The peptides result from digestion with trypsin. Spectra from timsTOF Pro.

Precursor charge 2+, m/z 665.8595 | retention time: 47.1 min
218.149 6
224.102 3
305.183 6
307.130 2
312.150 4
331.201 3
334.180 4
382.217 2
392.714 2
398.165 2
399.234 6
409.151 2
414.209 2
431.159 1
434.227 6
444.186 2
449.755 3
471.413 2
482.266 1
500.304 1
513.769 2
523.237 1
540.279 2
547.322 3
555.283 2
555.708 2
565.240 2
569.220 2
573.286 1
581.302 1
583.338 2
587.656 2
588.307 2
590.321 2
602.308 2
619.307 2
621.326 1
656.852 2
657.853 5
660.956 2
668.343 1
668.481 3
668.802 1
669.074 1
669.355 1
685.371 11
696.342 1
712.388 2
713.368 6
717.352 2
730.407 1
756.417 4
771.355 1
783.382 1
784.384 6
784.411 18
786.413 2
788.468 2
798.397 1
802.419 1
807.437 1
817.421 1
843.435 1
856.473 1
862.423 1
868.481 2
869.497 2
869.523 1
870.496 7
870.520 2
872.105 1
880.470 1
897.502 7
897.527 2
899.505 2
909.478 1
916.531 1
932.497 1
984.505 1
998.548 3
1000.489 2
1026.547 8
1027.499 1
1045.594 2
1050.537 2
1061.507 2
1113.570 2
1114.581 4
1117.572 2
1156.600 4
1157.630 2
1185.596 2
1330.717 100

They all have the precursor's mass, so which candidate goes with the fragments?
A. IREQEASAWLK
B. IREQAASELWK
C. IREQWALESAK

Option C, IREQWALESAK. Matched b and y ions per candidate: 3 for A, 4 for B and 13 for C.

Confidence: 99%
Fragment annotation: 218.15 -> y2, 305.18 -> y3, 434.23 -> y4, 932.50 -> y8, 1061.51 -> y9, 399.23 -> b3, 713.37 -> b5, 784.41 -> b6, 392.71 -> b6^2+, 897.50 -> b7, 1026.55 -> b8, 513.77 -> b8^2+, 1113.57 -> b9, 786.41 -> y7-H2O, 696.34 -> b5-NH3, 880.47 -> b7-NH3, 756.42 -> a6, 869.50 -> a7, 998.55 -> a8, 656.85 -> precursor-H2O^2+, 1330.72 -> precursor, 414.21 -> internal REQ, 444.19 -> internal EQW